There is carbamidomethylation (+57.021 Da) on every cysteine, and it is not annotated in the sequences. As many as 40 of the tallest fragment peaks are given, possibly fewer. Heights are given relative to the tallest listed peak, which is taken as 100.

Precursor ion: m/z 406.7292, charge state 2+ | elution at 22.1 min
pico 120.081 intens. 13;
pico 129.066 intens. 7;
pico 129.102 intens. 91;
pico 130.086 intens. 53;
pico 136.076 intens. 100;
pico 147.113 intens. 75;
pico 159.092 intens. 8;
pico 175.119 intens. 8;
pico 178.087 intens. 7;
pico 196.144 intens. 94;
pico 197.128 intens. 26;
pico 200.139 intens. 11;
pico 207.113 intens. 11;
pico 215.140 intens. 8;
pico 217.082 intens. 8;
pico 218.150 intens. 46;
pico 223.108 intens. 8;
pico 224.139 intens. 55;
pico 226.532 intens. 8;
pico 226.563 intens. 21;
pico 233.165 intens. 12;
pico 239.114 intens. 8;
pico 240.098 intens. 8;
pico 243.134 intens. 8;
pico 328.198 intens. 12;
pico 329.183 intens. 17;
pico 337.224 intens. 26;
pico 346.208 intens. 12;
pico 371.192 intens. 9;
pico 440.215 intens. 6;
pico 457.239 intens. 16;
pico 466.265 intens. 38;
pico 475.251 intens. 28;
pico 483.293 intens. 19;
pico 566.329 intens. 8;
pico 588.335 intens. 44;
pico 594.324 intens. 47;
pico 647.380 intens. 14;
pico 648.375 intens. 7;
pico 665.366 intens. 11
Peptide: [Gln->pyro-Glu]-QLLEQAK
Certainty: 0.99
Close rivals: -
Molecular formula: C36H61N9O12
Precursor mass error: -0.1 ppm
Share of listed intensity explained: 45%
Source protein: Phosphoglycerate kinase (pgk, A0ABX5QUW8)
Neutral mass: 811.444 Da
Peak annotations:
| m/z | ion |
|---|---|
| 129.102 | y1-H2O |
| 147.113 | y1 |
| 130.086 | y1-NH3 |
| 218.150 | y2 |
| 588.335 | y5 |
| 475.251 | y4 |
| 197.128 | a2 |
| 329.183 | y3-NH3 |
| 457.239 | y4-H2O |
| 346.208 | y3 |
| 328.198 | y3-H2O |
| 207.113 | b2-H2O |
| 200.139 | y2-H2O |
| 371.192 | internal-LEQ |

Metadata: The sample is from Fervidobacterium changbaicum. Sample details: strain: CBS-1; genome: CP026721. Proteins were digested with trypsin. Which instrument? Orbitrap Exploris 480.